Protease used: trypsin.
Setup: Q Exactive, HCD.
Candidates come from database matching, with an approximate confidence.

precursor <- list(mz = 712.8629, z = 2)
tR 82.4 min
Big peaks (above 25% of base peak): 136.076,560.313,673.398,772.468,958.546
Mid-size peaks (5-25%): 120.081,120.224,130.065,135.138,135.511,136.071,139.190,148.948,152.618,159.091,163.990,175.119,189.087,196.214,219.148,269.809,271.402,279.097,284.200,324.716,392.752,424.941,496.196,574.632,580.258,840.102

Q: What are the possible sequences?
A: STYDWVISQIGR, 0.99

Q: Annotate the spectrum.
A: 560.313 [y(5)+]; 673.398 [y(6)+]; 136.076 [Y immonium]; 772.468 [y(7)+]; 958.546 [y(8)+]; 159.091 [W immonium]; 175.119 [y(1)+]; 279.097 [internal YD]; 189.087 [b(2)+]

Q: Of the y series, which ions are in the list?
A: y1, y5, y6, y7 and y8.